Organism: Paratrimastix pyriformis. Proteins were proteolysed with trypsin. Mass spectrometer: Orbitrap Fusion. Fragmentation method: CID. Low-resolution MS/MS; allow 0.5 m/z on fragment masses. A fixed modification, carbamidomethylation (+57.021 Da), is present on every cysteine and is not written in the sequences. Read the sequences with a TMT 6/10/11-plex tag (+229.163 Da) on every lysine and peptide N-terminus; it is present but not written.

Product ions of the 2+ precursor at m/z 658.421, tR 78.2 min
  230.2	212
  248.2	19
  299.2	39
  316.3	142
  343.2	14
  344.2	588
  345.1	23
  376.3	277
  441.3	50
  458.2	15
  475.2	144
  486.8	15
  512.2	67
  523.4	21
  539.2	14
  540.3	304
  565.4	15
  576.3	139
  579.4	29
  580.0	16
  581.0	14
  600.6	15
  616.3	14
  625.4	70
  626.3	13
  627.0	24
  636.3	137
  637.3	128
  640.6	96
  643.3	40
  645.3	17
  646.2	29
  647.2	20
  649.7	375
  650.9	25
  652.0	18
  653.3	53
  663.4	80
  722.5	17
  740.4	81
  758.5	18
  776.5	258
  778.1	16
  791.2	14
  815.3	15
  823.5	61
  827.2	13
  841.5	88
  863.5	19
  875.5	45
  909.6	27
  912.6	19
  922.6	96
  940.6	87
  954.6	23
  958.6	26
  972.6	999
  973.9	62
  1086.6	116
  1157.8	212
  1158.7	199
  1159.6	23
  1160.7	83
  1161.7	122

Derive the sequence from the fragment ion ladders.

Precursor (2+) at m/z 658.421: neutral mass 1314.827 Da.

y series, C-terminal end first, starting from the mass of water plus a proton (19.018):
y1 376.3: +357.3 = K(+229.16)
y2 475.2: +98.9 = V
y3 576.3: +101.1 = T
y4 663.4: +87.1 = S
y5 776.5: +113.1 = L/I
y6 875.5: +99.0 = V
y7 972.6: +97.1 = P
Difference between MH+ and the last y ion: 343.2 = N with the terminal +229.16

b-ion ladder, read starting at the N-terminus, from a single proton (1.007):
b1 344.2: +343.2 = N with the terminal +229.16
b2 441.3: +97.1 = P
b3 540.3: +99.0 = V
b5 740.4: +200.1 = maybe A + E, or L/I + S, or T + V; order not shown
b6 841.5: +101.1 = T
b7 940.6: +99.1 = V
Gap between the last b ion and the whole peptide (MH+, less water): 357.2 = K(+229.16)

This spectrum was matched to NPVLSTVK, which has a computed mass of 1314.828 Da. Note that the steps do not separate L from I.

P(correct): 99%
Peak annotations:
a1+	316.3
b1+	344.2
y1+	376.3
b2+	441.3
y2+	475.2
a3+	512.2
b3-NH3+	523.4
b3+	540.3
y3+	576.3
a4+	625.4
b4-NH3+	636.3
parent-H2O++	649.7
y4+	663.4
b5+	740.4
y5+	776.5
b6-H2O+	823.5
b6+	841.5
y6+	875.5
b7-H2O+	922.6
b7+	940.6
y7-H2O+	954.6
y7+	972.6